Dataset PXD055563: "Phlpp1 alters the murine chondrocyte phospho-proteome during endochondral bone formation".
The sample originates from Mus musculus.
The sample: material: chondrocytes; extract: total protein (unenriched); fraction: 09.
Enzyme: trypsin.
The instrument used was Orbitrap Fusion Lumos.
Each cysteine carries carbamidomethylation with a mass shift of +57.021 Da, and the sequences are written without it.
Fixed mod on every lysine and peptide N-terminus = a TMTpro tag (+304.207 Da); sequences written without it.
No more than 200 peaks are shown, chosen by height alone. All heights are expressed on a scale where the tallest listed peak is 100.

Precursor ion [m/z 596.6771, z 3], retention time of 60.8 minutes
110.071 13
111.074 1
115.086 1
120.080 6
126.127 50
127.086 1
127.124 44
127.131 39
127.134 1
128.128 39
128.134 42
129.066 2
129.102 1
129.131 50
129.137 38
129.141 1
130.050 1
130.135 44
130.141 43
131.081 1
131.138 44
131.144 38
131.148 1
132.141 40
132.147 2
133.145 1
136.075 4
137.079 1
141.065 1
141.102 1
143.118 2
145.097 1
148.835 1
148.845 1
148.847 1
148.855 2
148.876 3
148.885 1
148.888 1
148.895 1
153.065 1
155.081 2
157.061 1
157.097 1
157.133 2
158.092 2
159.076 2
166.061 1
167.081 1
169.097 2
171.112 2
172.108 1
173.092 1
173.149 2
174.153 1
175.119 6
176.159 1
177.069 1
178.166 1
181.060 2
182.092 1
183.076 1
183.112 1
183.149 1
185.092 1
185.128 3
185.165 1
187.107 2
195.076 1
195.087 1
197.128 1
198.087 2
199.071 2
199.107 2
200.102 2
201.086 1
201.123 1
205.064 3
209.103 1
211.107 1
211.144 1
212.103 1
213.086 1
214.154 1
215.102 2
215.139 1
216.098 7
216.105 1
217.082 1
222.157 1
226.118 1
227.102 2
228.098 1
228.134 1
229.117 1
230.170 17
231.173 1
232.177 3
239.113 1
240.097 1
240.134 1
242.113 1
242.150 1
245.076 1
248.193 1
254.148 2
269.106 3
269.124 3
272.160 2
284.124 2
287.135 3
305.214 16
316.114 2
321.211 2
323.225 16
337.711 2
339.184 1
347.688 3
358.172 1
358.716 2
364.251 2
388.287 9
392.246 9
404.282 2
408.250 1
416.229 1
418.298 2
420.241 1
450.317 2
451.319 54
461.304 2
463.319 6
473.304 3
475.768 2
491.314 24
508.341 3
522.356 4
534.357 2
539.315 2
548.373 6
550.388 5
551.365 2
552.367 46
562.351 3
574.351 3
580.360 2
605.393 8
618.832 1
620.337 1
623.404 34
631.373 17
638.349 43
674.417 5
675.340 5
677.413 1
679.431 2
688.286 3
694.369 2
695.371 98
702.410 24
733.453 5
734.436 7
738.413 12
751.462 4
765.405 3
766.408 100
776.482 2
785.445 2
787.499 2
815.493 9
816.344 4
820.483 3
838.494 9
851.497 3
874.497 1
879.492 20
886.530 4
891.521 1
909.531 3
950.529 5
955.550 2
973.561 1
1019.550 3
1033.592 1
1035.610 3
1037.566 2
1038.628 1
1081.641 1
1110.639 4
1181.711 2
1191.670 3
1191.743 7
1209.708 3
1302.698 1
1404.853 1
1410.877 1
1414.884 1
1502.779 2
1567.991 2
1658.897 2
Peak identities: y1 +K 451.319, y2 +T 552.367, y3 +A 623.404, y4 +Q 751.462, y5 +S 838.494, y6 +A 909.531, b1 +S 392.246, b2 +V 491.314, b3 +M(+15.99) 638.349, b4 +G 695.371, b5 +A 766.408, b6 +L 879.492, b7 +A 950.529, b8 +S 1037.566, y2-H2O 534.357, y3-H2O 605.393, y4-H2O 733.453, y4-NH3 734.436, y5-H2O 820.483, y6-H2O 891.521, b2-H2O 473.304, b3-CH4SO 574.351, b3-H2O 620.337, b4-CH4SO 631.373, b5-CH4SO 702.410, b6-CH4SO 815.493, b7-CH4SO 886.530, b8-CH4SO 973.561, b8-H2O 1019.550, a1 364.251, a2 463.319, a5 738.413, a6 851.497, internal GA 129.066, internal AS-CO 131.081, internal AS-H2O 141.065, internal AT-CO 145.097, internal AT-H2O 155.081, internal AL-CO 157.133, internal AS 159.076, internal QA-CO 172.108, internal AT 173.092, internal M(+15.99)G-CO 177.069, internal AL 185.128, internal SQ-H2O 198.087, internal QA 200.102, internal M(+15.99)G 205.064, internal SQ 216.098, internal GAL 242.150, internal LAS-H2O 254.148, internal ASQ-H2O 269.124, internal LAS 272.160, internal ASQ 287.135, internal ASQA 358.172, tag ion 305.214, reporter ion 126.127, reporter ion 127.124, reporter ion 127.131, reporter ion 127.134, reporter ion 128.128, reporter ion 128.134, reporter ion 129.131, reporter ion 129.137, reporter ion 129.141, reporter ion 130.135, reporter ion 130.141, reporter ion 131.138, reporter ion 131.144, reporter ion 131.148, reporter ion 132.141, reporter ion 132.147, reporter ion 133.145
Ranked matches: {"SVM(+15.99)GALASQATK": "99%"}
PTMs: oxidation on M3 | Elemental formula: C64[13C]14H136N16[15N]4O24S | Theoretical neutral mass: 1787.0108 Da | Mass error: -0.8 ppm | Bond coverage: 11 of 11 | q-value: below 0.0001 | Source protein: 26S proteasome non-ATPase regulatory subunit 4 (Psmd4, O35226) | Position in protein: 353-364 | Protein's organism: Mus musculus | Measured neutral mass: 1787.009 Da